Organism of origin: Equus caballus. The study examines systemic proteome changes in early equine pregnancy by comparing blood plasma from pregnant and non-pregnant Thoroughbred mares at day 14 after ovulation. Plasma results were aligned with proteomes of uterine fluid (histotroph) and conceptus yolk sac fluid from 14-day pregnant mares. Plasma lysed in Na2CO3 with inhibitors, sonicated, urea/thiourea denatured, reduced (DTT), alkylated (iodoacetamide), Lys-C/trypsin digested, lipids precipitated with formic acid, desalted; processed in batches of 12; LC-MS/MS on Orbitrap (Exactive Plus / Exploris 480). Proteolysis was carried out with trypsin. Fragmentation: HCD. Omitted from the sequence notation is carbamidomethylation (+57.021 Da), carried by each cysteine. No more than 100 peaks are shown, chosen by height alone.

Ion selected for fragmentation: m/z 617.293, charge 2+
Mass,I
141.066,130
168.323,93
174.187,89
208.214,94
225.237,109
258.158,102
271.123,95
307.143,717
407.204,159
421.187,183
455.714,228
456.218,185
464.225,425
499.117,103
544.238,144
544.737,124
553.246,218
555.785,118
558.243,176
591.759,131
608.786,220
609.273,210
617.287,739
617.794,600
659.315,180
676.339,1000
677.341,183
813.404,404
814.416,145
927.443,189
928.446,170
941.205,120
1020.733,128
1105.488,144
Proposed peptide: KFREDHNCK
Match confidence: 99%
Other possibilities: none close
Mods: only the fixed ones | Chemical formula: C51H80N18O16S | Monoisotopic mass: 1232.5720 Da | Explained intensity: 64% | Cleavages seen: 5 of 8 | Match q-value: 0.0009 | Species: Equus caballus | Stretches of unproven order: F2-D5
Peak identities:
- b_5+, 676.339
- y_2+, 307.143
- b_7++, 464.225
- b_6+, 813.404
- b_7-NH3++, 455.714
- p-NH3++, 608.786
- y_8++, 553.246
- b_7+, 927.443
- b_7-NH3++ iso1, 456.218
- b_5+ iso1, 677.341
- y_3+, 421.187
- b_5-NH3+, 659.315
- y_4+, 558.243
- b_7+ iso1, 928.446
- b_6++, 407.204
- y_8+, 1105.488
- b_8++, 544.238
- b_8++ iso1, 544.737
- b_2-H2O+, 258.158